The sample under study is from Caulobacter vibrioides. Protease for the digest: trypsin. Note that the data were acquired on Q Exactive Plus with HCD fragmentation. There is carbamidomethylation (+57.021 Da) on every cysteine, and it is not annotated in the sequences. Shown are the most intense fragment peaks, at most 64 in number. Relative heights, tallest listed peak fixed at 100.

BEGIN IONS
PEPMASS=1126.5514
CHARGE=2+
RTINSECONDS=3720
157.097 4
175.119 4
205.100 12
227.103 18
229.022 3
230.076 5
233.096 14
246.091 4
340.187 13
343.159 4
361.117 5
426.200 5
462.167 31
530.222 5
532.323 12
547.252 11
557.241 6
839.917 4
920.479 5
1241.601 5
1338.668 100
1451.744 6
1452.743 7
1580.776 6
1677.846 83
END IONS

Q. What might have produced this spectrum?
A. TMNDLPELPSAYAESTPFIR - near certain

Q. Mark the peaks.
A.
- 175.119: y1
- 532.323: y4
- 920.479: y8
- 1241.601: y11
- 1338.668: y12
- 1451.744: y13
- 1580.776: y14
- 1677.846: y15
- 233.096: b2
- 462.167: b4
- 557.241: b5-H2O
- 205.100: a2
- 227.103: internal PE
- 230.076: internal ND
- 246.091: internal MN
- 340.187: internal LPE
- 343.159: internal NDL
- 361.117: internal MND
- 1452.743: y13 isotope

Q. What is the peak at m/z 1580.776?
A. At m/z 1580.776: y14, corresponding to the last 14 residues (ELPSAYAESTPFIR), charge 1+.

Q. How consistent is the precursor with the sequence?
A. Referenced to the computed m/z of 1126.5488, the error is +2.3 ppm.

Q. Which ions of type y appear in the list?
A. y1, y4, y8, y11, y12, y13, y14 and y15.

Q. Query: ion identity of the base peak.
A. m/z 1338.668 = y12; the last 12 residues (PSAYAESTPFIR), charge 1+.